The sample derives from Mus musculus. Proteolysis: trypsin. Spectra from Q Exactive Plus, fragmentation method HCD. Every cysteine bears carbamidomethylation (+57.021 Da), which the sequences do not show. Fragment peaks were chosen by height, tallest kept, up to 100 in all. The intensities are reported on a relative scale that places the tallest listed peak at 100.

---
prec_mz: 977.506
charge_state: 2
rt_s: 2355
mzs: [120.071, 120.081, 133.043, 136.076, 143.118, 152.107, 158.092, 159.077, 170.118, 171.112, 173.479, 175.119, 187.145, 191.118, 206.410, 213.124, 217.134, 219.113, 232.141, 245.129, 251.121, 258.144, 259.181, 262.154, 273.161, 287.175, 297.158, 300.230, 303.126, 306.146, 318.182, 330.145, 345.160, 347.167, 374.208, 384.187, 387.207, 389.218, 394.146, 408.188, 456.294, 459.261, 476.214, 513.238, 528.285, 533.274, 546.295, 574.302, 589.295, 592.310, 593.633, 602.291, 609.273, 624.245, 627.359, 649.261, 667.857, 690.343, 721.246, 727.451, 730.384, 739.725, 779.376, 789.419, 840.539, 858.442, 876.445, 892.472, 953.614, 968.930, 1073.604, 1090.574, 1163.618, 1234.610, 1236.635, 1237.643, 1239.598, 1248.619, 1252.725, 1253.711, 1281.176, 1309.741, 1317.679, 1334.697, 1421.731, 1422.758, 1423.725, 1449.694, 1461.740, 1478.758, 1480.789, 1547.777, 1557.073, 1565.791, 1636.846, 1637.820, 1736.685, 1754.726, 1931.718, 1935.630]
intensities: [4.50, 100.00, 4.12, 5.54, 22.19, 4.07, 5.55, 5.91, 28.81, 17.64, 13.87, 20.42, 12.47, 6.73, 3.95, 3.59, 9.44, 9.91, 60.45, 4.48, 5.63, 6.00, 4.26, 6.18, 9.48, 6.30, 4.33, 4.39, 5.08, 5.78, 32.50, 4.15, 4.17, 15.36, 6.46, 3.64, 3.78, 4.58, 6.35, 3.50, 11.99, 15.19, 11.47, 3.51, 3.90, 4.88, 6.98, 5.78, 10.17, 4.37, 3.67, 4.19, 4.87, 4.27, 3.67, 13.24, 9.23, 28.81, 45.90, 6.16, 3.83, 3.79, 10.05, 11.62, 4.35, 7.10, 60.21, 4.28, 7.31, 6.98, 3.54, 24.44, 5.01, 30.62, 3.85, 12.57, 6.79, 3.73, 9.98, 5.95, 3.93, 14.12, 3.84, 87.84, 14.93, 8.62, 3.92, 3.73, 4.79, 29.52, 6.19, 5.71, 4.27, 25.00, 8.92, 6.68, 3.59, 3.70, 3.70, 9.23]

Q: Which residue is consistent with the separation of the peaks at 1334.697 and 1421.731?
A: Subtraction gives 87.034, which matches the residue mass of serine (S) (87.032).

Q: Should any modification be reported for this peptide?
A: Affirmative: hydroxyisobutyrylation on K10.

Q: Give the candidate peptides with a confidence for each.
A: GIFASGSPFK[hydroxyisobutyryl]SVTLEDGR - probable, 90%

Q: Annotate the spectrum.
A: 120.081: F immonium, 143.118: a2, 158.092: y1-17, 159.077: int(AS), 171.112: b2, 175.119: y1, 191.118: int(FA-28), 217.134: int(PF-28), 219.113: int(FA), 232.141: y2, 245.129: int(PF), 306.146: int(FAS), 318.182: b3, 330.145: y3-17, 347.167: y3, 389.218: b4, 459.261: int(PFK[hydroxyisobutyryl]), 476.214: y4, 533.274: b6, 546.295: int(SPFK[hydroxyisobutyryl]), 574.302: b11-18^2, 589.295: y5, 602.291: b7-18, 667.857: y11^2, 690.343: y6, 789.419: y7, 858.442: y8-18, 876.445: y8, 1090.574: y9, 1237.643: y10, 1317.679: y11-17, 1334.697: y11, 1421.731: y12, 1478.758: y13, 1547.777: y14-18, 1565.791: y14

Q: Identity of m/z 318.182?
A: m/z 318.182 represents b3, namely the first 3 residues (GIF), charge 1+.

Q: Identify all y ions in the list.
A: y1, y2, y3, y4, y5, y6, y7, y8, y9, y10, y11, y12, y13 and y14.